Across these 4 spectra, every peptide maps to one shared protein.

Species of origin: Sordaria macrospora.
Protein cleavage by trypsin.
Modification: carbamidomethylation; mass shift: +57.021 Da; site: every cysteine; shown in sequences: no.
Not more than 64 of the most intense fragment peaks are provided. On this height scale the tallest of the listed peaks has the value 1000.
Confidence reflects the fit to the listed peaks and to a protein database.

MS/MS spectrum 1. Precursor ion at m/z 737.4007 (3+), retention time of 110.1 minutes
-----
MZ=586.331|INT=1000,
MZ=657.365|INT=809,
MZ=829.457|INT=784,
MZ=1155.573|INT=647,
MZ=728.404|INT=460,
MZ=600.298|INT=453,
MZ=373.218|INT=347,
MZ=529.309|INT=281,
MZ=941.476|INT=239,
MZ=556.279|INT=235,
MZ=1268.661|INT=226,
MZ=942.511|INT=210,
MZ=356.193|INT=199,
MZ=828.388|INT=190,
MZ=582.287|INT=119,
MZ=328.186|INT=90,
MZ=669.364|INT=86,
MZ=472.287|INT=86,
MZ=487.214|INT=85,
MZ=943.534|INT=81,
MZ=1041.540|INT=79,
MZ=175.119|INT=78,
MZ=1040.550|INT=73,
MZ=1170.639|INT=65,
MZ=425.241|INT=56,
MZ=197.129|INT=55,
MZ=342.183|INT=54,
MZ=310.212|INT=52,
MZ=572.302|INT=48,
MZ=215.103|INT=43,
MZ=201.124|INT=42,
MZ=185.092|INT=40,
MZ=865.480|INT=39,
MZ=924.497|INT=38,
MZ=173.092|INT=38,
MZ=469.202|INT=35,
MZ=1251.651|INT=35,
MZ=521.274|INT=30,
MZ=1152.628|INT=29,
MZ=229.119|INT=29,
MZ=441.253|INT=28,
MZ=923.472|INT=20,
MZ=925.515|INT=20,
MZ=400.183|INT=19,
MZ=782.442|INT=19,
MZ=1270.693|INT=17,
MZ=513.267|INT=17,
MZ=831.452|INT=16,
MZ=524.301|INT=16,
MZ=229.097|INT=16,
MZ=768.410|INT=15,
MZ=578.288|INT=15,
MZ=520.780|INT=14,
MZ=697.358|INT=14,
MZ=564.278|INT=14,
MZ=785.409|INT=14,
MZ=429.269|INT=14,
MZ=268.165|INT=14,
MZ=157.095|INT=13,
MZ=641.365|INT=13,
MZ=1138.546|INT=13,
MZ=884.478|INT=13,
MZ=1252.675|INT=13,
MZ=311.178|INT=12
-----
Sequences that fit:
- SPSSQLPMLVDLLTAAGGVPTR (confidence 98%)
Matched peaks:
mz,ion
157.095,a2
173.092,int TA
175.119,y1
185.092,b2
197.129,int VP
201.124,int DL-CO
215.103,int VD
229.119,int DL
328.186,int LVD
342.183,int LPM
356.193,y3-NH3
373.218,y3
400.183,int PSSQ
441.253,int PMLV
469.202,b5-H2O
472.287,y4
487.214,b5
513.267,int PSSQL
529.309,y5
556.279,int PMLVD
572.302,a6
582.287,b6-H2O
586.331,y6
600.298,b6
657.365,y7
669.364,int PMLVDL
697.358,b7
728.404,y8
828.388,b8
829.457,y9
923.472,b9-H2O
925.515,y10-NH3
941.476,b9
1040.550,b10
1138.546,b11-NH3
1152.628,y12-H2O
1155.573,b11
1170.639,y12
1252.675,y13-NH3
1268.661,b12

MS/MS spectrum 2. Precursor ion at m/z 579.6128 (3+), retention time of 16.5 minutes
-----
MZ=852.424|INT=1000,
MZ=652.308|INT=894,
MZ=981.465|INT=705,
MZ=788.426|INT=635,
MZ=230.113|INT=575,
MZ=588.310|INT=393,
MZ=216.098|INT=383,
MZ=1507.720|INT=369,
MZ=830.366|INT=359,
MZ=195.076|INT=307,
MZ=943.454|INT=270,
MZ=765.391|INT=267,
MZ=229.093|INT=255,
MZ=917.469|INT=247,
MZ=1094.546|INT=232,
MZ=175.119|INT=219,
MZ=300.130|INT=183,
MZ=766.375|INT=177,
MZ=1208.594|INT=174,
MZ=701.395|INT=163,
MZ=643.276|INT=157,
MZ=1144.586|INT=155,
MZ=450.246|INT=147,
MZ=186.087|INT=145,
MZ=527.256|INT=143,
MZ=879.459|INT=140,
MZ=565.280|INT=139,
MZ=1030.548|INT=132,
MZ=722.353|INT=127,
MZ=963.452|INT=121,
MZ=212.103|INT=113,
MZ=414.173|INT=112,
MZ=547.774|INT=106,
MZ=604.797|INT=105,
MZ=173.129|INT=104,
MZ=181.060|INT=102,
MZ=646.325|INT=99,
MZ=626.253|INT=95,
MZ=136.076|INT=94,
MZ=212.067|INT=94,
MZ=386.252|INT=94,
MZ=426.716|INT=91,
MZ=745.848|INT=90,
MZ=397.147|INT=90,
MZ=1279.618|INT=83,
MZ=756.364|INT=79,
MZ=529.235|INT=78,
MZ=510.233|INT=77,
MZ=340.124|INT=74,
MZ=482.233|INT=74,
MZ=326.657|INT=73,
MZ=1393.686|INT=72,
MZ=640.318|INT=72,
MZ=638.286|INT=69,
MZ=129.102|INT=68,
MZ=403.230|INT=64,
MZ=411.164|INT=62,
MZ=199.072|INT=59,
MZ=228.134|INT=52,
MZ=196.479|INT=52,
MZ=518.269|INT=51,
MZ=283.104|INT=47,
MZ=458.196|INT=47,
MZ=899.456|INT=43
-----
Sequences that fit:
- TQNNANLESISDM[Oxidation]KR (confidence 99%)
Matched peaks:
mz,ion
175.119,y1
186.087,int NA
212.103,b2-H2O
228.134,int NL
229.093,int NN
230.113,b2
300.130,int NNA
326.657,y5++
386.252,y3-CH4SO
414.173,int NNAN
426.716,y7++
450.246,y3
458.196,b4
482.233,y8-H2O++
529.235,b5
547.774,y9++
565.280,y4
588.310,y5-CH4SO
604.797,y10++
626.253,b6-NH3
640.318,y11++
643.276,b6
652.308,y5
701.395,y6-CH4SO
745.848,y13-NH3++
756.364,b7
765.391,y6
788.426,y7-CH4SO
852.424,y7
917.469,y8-CH4SO
963.452,y8-H2O
981.465,y8
1030.548,y9-CH4SO
1094.546,y9
1144.586,y10-CH4SO
1208.594,y10
1279.618,y11
1393.686,y12
1507.720,y13

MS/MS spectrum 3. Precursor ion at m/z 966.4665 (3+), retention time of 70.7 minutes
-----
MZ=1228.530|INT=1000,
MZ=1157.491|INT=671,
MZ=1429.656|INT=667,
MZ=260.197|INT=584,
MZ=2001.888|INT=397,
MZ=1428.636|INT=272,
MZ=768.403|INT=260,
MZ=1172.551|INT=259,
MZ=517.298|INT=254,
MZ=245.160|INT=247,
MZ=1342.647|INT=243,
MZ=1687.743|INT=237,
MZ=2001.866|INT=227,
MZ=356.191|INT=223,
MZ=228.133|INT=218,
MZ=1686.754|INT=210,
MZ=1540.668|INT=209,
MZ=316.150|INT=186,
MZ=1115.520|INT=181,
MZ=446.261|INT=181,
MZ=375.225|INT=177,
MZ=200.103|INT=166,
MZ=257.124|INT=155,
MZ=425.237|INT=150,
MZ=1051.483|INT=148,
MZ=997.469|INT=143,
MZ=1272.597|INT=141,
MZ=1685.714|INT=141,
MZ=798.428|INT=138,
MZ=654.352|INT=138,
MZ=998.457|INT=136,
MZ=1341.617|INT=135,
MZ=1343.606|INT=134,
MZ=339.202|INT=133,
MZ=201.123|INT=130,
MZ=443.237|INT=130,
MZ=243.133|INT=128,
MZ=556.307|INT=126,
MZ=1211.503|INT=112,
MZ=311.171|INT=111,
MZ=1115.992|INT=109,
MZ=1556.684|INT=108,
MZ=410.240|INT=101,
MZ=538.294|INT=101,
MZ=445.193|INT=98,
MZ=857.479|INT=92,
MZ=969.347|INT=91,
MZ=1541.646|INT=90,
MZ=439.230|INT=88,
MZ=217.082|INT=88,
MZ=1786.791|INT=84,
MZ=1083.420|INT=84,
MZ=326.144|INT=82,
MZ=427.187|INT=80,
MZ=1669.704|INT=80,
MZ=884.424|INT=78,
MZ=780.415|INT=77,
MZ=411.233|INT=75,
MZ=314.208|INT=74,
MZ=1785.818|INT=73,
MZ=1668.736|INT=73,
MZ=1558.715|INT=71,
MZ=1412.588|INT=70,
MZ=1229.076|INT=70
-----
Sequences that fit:
- VGAQSLLEVSEVEQSLACNDNHAADLK (confidence 99%)
Matched peaks:
mz,ion
200.103,int AQ
201.123,int SL
217.082,int SE
228.133,b3
243.133,int LE
257.124,int GAQ
260.197,y2
314.208,int SLL
316.150,int EVS
356.191,b4
375.225,y3
445.193,int EVSE
446.261,y4
517.298,y5
538.294,b6-H2O
556.307,b6
654.352,y6
768.403,y7
780.415,b8-H2O
798.428,b8
997.469,y9
1157.491,y10
1211.503,y11-NH3
1228.530,y11
1341.617,y12
1428.636,y13
1556.684,y14
1668.736,y15-NH3

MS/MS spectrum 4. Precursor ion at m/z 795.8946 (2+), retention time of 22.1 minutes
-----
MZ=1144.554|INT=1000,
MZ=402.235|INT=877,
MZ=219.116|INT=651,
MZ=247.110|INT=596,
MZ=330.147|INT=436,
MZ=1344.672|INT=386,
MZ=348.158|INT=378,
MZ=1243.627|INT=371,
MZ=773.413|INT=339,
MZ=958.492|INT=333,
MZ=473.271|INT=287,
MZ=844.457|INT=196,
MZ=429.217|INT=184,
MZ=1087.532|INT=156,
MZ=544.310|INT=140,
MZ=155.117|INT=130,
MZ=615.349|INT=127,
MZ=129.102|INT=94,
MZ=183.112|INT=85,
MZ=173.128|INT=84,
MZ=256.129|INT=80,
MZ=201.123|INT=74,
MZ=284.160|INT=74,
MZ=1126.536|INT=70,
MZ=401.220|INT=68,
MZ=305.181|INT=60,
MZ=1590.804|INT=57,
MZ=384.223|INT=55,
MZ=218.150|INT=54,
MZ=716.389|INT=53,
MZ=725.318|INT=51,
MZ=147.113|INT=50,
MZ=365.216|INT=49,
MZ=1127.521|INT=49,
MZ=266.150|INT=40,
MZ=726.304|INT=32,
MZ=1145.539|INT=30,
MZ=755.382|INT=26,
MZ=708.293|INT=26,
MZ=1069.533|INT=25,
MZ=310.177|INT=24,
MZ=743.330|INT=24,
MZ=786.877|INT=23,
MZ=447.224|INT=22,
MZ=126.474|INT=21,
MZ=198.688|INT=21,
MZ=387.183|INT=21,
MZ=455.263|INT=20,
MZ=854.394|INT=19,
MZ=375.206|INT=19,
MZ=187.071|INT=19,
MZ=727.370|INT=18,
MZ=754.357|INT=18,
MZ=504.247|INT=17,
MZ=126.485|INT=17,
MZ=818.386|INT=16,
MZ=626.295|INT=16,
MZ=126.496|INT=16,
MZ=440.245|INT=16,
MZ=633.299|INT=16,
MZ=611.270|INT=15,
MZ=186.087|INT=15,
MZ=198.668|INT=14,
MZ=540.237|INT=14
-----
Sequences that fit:
- M[Oxidation]VTVGENAGTAAAPSAK (confidence 99%)
Matched peaks:
mz,ion
129.102,y1-H2O
147.113,y1
183.112,b2-CH4SO
186.087,int NA
187.071,int GE
201.123,y2-NH3
218.150,y2
219.116,a2
247.110,b2
256.129,int APS
284.160,b3-CH4SO
305.181,y3
330.147,b3-H2O
348.158,b3
384.223,y4-H2O
387.183,int TVGE
402.235,y4
429.217,b4-H2O
447.224,b4
455.263,y5-H2O
473.271,y5
504.247,b5
544.310,y6
615.349,y7
716.389,y8
773.413,y9
786.877,precursor-H2O++
844.457,y10
958.492,y11
1069.533,y12-H2O
1087.532,y12
1126.536,y13-H2O
1127.521,y13-NH3
1144.554,y13
1243.627,y14
1344.672,y15

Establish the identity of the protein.
Vacuolar protein sorting-associated protein 45 (SMACR_05365, A0A8S8ZLG8).

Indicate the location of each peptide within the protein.
MVTVGENAGTAAAPSAK (14-30), TQNNANLESISDMKR (313-327), VGAQSLLEVSEVEQSLACNDNHAADLK (356-382), SPSSQLPMLVDLLTAAGGVPTR (412-433).

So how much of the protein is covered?
81 of its 589 residues (14%).